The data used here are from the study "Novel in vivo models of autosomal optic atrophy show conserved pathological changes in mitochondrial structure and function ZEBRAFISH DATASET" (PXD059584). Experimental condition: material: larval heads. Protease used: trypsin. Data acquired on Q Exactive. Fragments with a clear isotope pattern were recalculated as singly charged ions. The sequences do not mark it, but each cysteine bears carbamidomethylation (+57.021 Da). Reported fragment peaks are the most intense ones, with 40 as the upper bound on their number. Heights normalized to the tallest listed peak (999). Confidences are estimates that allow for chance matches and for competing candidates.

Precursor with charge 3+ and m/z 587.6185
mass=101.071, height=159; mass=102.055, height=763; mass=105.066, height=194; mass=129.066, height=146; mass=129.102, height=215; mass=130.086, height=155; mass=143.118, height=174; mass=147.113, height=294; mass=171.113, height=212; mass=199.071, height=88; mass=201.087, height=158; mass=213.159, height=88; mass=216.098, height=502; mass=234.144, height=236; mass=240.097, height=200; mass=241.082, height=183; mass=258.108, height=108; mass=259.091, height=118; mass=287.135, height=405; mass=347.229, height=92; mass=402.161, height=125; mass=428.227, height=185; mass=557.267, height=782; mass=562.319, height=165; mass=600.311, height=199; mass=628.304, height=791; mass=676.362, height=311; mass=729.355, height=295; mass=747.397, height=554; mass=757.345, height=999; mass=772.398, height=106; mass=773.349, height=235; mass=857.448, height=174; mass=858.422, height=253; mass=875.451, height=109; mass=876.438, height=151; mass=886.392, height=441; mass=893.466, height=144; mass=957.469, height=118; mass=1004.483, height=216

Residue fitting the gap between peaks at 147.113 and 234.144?
The gap comes to 87.031. The residue that fits is serine (S), residue mass 87.032.

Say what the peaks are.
[(101.071, "imm Q"), (102.055, "imm E"), (129.102, "y1-H2O"), (130.086, "y1-NH3"), (147.113, "y1"), (201.087, "internal AE"), (216.098, "internal NT"), (234.144, "y2"), (240.097, "internal EQ-H2O"), (241.082, "internal EE-H2O"), (258.108, "internal EQ"), (259.091, "internal EE"), (287.135, "internal ANT"), (347.229, "y3"), (428.227, "b4"), (557.267, "b5"), (562.319, "y5"), (600.311, "a6"), (628.304, "b6"), (676.362, "y6"), (729.355, "a7"), (747.397, "y7"), (757.345, "b7"), (857.448, "y8-H2O"), (858.422, "y8-NH3"), (875.451, "y8"), (886.392, "b8")]

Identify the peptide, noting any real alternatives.
RAAEEAEEQANTNLSK (prob. 99%)

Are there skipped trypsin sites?
1 skipped, after R1.

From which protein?
Myosin heavy chain 7 (myh7, F1QZW1), residues 1882 to 1897.

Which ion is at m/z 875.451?
The annotation at m/z 875.451 is y8, which stands for the last 8 residues (QANTNLSK), charge 1+.

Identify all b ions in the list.
b4, b5, b6, b7 and b8.